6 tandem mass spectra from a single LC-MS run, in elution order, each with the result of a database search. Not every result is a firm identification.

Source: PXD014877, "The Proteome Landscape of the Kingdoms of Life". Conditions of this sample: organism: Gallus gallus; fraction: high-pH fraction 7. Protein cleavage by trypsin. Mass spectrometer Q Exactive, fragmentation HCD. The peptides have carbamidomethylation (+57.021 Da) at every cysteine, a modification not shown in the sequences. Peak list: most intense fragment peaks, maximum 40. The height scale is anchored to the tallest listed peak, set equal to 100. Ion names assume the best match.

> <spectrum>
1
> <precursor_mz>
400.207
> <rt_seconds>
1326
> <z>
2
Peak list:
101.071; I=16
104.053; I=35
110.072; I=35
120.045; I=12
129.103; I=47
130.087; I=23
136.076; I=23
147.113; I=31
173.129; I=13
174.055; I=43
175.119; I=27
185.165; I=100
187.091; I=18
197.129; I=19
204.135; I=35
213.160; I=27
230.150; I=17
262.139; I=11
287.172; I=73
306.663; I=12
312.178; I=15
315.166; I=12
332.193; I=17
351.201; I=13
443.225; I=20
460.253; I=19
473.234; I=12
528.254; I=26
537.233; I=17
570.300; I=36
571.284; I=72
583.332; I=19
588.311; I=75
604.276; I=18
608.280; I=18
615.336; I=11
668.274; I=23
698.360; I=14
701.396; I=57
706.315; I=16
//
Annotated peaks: 175.119 (y1) | 312.178 (y2) | 528.254 (y4) | 698.360 (y6) | 110.072 (immonium H)
Interpretation: TGLSEHR [90%]
Calculated mass: 798.3984 Da
Stretches of unproven order: G2-L3, S4-E5

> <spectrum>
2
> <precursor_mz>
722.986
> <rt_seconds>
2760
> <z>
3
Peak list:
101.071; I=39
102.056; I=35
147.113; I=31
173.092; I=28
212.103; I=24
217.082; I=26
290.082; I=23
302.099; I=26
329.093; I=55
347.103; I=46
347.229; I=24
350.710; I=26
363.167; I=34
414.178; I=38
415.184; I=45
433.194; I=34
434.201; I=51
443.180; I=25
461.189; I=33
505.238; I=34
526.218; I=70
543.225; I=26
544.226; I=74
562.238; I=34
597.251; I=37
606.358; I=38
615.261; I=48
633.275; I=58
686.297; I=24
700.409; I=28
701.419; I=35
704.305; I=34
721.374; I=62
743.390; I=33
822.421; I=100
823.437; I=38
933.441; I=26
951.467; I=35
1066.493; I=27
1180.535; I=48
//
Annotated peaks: 147.113 (y1) | 347.229 (y3) | 721.374 (y7) | 822.421 (y8) | 951.467 (y9) | 1066.493 (y10) | 1180.535 (y12) | 212.103 (b3-H2O) | 302.099 (int GDE) | 102.056 (immonium E)
Interpretation: GTAGNSGGAEGGAGGDETDSTASLK [90%]
Calculated mass: 2165.9309 Da
Stretches of unproven order: G1-A13, D19-A22, S23-L24

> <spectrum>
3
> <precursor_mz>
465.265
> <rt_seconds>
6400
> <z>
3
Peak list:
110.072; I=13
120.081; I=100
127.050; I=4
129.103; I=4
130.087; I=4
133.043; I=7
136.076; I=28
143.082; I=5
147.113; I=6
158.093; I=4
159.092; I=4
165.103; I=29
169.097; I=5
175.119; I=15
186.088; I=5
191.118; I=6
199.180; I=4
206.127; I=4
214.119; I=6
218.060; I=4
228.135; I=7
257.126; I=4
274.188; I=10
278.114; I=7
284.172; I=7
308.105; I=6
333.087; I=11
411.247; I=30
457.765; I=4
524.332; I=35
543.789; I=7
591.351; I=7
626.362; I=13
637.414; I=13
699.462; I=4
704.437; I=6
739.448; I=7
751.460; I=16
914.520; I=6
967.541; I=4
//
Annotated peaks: 147.113 (y1) | 284.172 (y2) | 626.362 (y5) | 739.448 (y6) | 214.119 (b2) | 129.103 (y1-H2O) | 130.087 (y1-NH3) | 110.072 (immonium H)
Interpretation: VNAAADLITQIHK [90%]
Calculated mass: 1392.7725 Da
Stretches of unproven order: V1-N2, A3-L7, T9-I11

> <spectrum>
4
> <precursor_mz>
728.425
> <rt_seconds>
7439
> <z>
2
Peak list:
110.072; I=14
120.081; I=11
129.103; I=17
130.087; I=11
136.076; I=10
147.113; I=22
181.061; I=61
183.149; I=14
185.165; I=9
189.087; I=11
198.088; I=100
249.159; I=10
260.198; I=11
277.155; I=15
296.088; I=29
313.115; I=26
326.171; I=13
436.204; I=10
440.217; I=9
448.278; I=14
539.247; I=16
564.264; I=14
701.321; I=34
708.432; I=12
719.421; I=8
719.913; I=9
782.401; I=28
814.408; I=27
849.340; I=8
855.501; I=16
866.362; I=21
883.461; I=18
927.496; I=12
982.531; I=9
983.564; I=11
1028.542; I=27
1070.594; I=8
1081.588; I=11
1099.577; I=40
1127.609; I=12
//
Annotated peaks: 147.113 (y1) | 260.198 (y2) | 129.103 (y1-H2O) | 130.087 (y1-NH3) | 719.421 (precursor-H2O²⁺) | 719.913 (precursor-NH3²⁺)
Interpretation: KPLDVAASSLVDLK [60%] / KKNTLYFISTIK [15%] / anything else [25%]
More than one peptide fits the precursor and some of the fragments.
Probably mixed in: DTNGSQFFITTVK, charge 2, m/z 729.37; its peaks: 448.278 (y4) | 708.432 (y6) | 855.501 (y7) | 1070.594 (y9) | 1127.609 (y10)

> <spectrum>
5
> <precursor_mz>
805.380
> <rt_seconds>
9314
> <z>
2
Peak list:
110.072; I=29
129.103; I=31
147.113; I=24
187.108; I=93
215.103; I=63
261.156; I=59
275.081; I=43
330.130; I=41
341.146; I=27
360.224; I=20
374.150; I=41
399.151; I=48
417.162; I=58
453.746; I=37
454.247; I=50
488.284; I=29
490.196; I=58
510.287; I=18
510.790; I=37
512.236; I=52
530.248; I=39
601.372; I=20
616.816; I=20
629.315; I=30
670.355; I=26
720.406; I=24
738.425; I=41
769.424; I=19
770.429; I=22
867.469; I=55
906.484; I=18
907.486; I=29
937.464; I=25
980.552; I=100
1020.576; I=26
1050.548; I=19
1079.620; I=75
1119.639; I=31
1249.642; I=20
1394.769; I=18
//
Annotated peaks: 147.113 (y1) | 261.156 (y2) | 937.464 (y8) | 1050.548 (y9) | 275.081 (b2) | 374.150 (b3) | 129.103 (y1-H2O)
Interpretation: CNVWILDGDLYNK [90%]
Calculated mass: 1608.7606 Da
Stretches of unproven order: C1-N2, L6-Y11

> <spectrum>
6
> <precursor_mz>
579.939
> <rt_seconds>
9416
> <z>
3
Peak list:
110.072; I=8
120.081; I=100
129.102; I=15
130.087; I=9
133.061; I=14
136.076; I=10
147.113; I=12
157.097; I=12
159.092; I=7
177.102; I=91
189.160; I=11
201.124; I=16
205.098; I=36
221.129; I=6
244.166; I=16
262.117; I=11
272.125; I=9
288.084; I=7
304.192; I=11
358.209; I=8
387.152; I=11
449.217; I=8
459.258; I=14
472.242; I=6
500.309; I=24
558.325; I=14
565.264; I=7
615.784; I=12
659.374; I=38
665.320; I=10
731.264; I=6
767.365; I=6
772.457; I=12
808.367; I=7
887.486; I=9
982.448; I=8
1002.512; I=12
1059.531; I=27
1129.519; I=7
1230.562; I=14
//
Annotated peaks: 1230.562 (y10) | 615.784 (y10²⁺) | 665.320 (y11²⁺) | 767.365 (y13²⁺) | 205.098 (b2) | 262.117 (b3) | 177.102 (a2) | 120.081 (immonium F) | 136.076 (immonium Y)
Interpretation: GFGFVRFGSYDAQMR [85%] / anything else [15%]
Calculated mass: 1736.8093 Da
Stretches of unproven order: G1-F2, R6-R15